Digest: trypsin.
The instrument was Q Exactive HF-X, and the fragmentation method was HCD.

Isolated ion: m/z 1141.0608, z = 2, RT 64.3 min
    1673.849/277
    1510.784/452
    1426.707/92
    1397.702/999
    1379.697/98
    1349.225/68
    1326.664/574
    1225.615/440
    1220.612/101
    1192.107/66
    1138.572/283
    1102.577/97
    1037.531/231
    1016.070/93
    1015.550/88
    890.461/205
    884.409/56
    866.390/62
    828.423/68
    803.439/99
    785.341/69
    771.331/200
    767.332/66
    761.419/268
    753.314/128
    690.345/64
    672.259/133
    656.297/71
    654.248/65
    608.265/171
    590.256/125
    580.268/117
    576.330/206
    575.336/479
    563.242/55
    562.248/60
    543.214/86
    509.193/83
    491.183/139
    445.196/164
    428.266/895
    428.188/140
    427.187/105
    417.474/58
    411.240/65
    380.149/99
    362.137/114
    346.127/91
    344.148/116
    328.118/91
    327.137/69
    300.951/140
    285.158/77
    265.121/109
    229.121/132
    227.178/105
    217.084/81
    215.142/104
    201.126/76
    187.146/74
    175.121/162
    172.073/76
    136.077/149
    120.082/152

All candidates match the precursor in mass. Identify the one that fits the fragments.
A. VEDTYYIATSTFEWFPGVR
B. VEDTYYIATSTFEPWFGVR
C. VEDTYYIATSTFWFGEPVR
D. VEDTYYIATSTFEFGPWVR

VEDTYYIATSTFEWFPGVR (A).

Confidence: 99%
Identified fragments: imm. F (120.082), imm. Y (136.077), y1 (175.121), a2 (201.126), internal-DT (217.084), b2 (229.121), internal-TY (265.121), internal-YY (327.137), internal-EDT-18 (328.118), b3 (344.148), internal-EDT (346.127), internal-DTY-18 (362.137), internal-DTY (380.149), y4-17 (411.240), b4-18 (427.187), internal-TYY (428.188), y4 (428.266), b4 (445.196), internal-EDTY (509.193), internal-DTYY (543.214), y5 (575.336), a5 (580.268), b5-18 (590.256), b5 (608.265), y12-18^2 (690.345), b6-18 (753.314), y6 (761.419), b6 (771.331), y14-18^2 (828.423), b7 (884.409), y7 (890.461), y8 (1037.531), y9 (1138.572), y10 (1225.615), y11 (1326.664), y12-18 (1379.697), y12 (1397.702), y13 (1510.784), y14 (1673.849)